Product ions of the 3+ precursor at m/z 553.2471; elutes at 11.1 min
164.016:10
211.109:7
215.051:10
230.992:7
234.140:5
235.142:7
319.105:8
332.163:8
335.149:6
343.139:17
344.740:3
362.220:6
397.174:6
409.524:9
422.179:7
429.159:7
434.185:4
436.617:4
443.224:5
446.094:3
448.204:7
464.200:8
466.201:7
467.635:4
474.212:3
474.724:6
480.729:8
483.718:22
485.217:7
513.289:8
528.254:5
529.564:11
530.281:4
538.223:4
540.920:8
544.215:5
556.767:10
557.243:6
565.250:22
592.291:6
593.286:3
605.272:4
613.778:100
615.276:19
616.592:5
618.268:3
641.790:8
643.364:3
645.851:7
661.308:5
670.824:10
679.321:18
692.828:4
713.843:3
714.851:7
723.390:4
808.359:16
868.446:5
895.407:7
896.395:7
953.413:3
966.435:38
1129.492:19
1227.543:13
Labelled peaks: b(3) at 319.11; int PYA at 332.16; y(2) at 335.15; y(7)^2 at 448.20; y(3) at 464.20; y(8)^2 at 483.72; y(9)^2 at 565.25; y(4) at 592.29; y(10)-NH3^2 at 605.27; y(10)^2 at 613.78; y(5)-H2O at 661.31; y(5) at 679.32; y(12)^2 at 713.84; y(6) at 808.36; y(7) at 895.41; y(8) at 966.44; y(9) at 1129.49
Interpretation: AC(+57.02)SLPYASESKEC(+57.02)R, probability 99%
Molecular formula: C67H108N20O25S2 | Theoretical neutral mass: 1656.7236 Da | Cleavages seen: 11 of 13 | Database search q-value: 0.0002 | Precursor neutral mass: 1656.719 Da

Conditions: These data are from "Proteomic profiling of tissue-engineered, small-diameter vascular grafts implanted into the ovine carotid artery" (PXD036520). Biological source: Ovis aries. The proteins had been digested by trypsin. Analysis was carried out on timsTOF Pro.